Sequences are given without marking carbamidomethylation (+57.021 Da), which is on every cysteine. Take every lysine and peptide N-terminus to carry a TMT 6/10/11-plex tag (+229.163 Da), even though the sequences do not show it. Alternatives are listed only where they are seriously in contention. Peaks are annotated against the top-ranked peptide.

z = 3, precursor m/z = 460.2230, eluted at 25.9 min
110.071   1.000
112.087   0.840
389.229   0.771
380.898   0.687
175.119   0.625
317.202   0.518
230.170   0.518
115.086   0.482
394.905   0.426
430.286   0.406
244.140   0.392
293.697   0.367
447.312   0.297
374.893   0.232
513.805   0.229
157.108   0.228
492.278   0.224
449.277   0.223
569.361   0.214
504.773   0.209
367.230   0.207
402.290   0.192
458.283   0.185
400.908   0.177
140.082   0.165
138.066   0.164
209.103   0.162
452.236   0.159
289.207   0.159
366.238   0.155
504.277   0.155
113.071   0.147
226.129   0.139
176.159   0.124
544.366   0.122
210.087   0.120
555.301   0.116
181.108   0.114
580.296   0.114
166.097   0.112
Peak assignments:
y1+ +R	175.119
b1+ +S	317.202
b2+ +L	430.286
b3++ +R	293.697
y1-H2O+	157.108
y2-H3PO4+	244.140
b3-NH3+	569.361
a1+	289.207
a2+	402.290
imm R-NH3	112.087
intact tag	230.170
Best match: SLRQS(+79.97)RS(+79.97)R
Confidence: confident
Other possibilities: n/a
PTMs: phosphorylation on S5 and phosphorylation on S7
Mass error: -0.8 ppm
Explained intensity: 38%
Bond coverage: 4 of 7
Protein: Serine/arginine-rich splicing factor 4 (SRSF4, Q08170)
Organism: Homo sapiens
Observed mass: 1377.647 Da
Stretches of unproven order: Q4-S7

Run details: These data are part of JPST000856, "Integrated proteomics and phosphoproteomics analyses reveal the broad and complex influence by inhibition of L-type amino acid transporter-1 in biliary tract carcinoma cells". Source organism: Homo sapiens. The sample: strain: KKU-100; material: biliary tract cancer cells; extract: IMAC phosphopeptide enrichment. The proteins underwent trypsin digestion. Instrument of acquisition: Q Exactive.